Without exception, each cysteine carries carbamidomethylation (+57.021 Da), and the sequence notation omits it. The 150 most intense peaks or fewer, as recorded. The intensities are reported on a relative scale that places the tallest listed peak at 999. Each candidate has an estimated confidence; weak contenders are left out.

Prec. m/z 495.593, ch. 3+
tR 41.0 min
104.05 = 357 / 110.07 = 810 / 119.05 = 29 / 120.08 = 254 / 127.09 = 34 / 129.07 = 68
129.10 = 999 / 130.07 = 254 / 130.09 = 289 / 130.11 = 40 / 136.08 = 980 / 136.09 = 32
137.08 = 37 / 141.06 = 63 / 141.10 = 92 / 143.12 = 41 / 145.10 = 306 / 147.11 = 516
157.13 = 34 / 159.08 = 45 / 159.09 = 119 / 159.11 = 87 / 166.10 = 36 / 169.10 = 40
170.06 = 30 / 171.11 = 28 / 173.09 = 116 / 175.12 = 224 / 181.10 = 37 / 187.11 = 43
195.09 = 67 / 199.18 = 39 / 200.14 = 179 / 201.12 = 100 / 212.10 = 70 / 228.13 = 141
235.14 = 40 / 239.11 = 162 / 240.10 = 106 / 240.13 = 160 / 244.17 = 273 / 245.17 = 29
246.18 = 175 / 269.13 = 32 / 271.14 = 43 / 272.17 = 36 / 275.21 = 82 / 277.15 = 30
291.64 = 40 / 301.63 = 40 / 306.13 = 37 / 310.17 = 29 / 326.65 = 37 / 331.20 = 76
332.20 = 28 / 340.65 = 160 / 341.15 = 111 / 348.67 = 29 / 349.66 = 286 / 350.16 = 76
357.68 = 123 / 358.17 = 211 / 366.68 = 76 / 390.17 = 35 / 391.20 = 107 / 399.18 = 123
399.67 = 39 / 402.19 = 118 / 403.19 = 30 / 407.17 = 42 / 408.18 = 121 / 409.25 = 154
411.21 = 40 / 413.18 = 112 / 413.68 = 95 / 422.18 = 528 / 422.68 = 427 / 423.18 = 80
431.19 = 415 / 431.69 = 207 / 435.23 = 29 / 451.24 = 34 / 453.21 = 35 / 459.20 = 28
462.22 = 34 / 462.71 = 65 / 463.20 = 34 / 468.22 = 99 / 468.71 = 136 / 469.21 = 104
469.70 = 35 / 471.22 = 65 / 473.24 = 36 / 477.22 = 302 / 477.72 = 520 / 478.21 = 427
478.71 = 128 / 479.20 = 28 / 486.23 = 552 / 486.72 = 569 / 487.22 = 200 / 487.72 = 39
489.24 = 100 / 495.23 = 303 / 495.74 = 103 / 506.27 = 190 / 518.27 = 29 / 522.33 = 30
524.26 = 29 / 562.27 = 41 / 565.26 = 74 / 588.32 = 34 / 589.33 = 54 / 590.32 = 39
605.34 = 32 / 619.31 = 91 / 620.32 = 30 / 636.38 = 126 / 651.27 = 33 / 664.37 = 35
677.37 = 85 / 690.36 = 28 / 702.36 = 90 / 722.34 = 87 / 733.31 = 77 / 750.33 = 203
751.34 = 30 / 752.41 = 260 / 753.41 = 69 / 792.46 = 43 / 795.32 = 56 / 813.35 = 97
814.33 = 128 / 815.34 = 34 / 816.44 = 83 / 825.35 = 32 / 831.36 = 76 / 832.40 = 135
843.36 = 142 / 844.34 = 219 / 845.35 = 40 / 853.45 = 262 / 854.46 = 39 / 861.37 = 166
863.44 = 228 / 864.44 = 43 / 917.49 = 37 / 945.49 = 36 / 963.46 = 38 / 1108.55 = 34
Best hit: MNRYQGVNLYVK (99%)
PTMs: none; Elemental formula: C66H105N19O18S; Calculated mass: 1483.7606 Da; Species: Dreissena polymorpha; Order taken from the database: N2-R3
Marked peaks: immonium M 104.05; y1-H2O 129.10; y1-NH3 130.09; y1-H2O iso1 130.11; immonium Y 136.08; immonium Y iso1 137.08; y1 147.11; y2 246.18; b3 402.19; y3 409.25; y4 522.33; b4 565.26; y5 636.38; y11++ 677.37; a6 722.34; b6-NH3 733.31; b6 750.33; b6 iso1 751.34; y7 792.46; b8 963.46

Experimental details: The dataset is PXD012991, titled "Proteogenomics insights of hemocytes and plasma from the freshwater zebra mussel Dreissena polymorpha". Species sampled: Dreissena polymorpha. Digest: trypsin. The peptides were measured on Q Exactive.